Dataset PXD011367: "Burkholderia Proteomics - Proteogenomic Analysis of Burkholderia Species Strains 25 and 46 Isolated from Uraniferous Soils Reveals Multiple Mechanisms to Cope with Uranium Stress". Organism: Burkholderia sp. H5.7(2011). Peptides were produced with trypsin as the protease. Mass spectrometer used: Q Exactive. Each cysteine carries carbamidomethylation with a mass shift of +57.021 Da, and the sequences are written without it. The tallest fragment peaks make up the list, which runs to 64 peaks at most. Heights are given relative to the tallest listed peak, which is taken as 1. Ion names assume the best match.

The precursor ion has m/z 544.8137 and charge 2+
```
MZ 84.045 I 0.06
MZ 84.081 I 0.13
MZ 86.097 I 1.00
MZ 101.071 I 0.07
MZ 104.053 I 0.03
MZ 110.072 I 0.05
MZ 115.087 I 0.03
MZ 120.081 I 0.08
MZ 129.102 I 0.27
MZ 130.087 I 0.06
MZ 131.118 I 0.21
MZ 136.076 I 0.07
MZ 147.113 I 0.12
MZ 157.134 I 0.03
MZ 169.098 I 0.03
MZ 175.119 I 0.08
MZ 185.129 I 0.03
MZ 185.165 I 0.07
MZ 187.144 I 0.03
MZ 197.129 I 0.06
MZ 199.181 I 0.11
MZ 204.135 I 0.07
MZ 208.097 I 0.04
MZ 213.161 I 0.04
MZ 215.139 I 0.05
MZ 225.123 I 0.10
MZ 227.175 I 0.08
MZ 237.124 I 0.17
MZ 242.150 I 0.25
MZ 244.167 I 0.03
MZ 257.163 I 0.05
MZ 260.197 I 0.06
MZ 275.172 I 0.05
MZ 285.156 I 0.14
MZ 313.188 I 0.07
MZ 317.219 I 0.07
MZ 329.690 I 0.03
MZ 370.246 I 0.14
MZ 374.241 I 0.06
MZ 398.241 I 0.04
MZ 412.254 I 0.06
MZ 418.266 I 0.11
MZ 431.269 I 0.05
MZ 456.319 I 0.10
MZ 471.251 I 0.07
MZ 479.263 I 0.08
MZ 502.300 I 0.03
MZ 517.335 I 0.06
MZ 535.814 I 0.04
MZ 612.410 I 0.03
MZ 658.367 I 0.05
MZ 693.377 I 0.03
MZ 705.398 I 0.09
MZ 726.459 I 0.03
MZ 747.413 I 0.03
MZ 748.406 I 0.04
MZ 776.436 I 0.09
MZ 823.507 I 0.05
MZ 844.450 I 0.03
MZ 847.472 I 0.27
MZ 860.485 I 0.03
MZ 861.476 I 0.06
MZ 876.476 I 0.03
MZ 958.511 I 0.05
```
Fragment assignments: 84.045: immonium Q-NH3, 84.081: immonium K-NH3, 86.097: immonium L/I, 101.071: immonium Q, 104.053: immonium M, 129.102: y1-H2O, 130.087: y1-NH3, 147.113: y1, 187.144: int TL-CO, 197.129: int TL-H2O, 204.135: y2, 215.139: int TL, 225.123: b2-NH3, 242.150: b2, 313.188: b3, 317.219: y3, 418.266: y4, 479.263: y10-H2O²⁺, 517.335: y5, 705.398: y7, 776.436: y8, 847.472: y9, 958.511: y10-NH3
Proposed peptides:
#1 LQAAGMVTLGK: firm
Modifications: none | Elemental formula: C47H85N13O14S | Precursor error: +6.3 ppm | Bond coverage: 8 of 10 | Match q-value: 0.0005 | Neutral mass: 1087.613 Da